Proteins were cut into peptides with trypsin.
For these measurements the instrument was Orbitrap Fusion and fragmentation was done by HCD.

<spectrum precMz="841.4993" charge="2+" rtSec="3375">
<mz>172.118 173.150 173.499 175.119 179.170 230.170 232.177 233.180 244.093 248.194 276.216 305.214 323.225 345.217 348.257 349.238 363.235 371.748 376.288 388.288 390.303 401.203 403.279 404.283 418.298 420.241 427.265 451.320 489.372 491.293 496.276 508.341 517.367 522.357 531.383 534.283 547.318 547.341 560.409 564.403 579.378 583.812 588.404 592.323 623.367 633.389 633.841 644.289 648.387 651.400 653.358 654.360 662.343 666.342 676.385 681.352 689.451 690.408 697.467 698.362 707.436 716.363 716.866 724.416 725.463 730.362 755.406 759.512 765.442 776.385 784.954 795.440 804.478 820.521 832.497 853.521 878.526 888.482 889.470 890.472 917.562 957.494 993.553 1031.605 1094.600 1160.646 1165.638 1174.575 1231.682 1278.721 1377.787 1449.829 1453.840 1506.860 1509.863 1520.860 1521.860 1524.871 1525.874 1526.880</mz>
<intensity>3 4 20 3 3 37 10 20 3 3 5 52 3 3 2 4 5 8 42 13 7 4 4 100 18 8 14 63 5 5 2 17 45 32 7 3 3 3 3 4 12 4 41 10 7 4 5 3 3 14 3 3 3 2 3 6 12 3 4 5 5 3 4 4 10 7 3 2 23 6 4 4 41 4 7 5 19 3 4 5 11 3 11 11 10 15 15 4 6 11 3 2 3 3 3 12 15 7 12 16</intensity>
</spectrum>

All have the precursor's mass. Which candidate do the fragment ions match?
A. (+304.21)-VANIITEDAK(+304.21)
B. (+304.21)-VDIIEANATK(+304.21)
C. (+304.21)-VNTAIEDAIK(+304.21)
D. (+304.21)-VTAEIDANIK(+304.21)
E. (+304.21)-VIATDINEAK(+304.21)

Answer: E, (+304.21)-VIATDINEAK(+304.21).

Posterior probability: 0.99
Labelled peaks: int NE at 244.093; whole tag at 305.214; a1 at 376.288; int IATD at 401.203; b1 at 404.283; y1 at 451.320; a2 at 489.372; b2 at 517.367; y2 at 522.357; a3 at 560.409; b3 at 588.404; y3-H2O at 633.389; y3 at 651.400; b4 at 689.451; y4 at 765.442; b5 at 804.478; precursor-H2O++ at 832.497; y5 at 878.526; b6 at 917.562; y6 at 993.553; b7 at 1031.605; y7 at 1094.600; b8 at 1160.646; y8 at 1165.638; b9 at 1231.682; y9 at 1278.721
Probably mixed in: (+304.21)-LLGHQQSDM(+15.99)ELEIQQK(+304.21)/3 at m/z 841.12, with b2 at 531.383; y2 at 579.378; y3 at 707.436; b4 at 725.463; y4 at 820.521; b5 at 853.521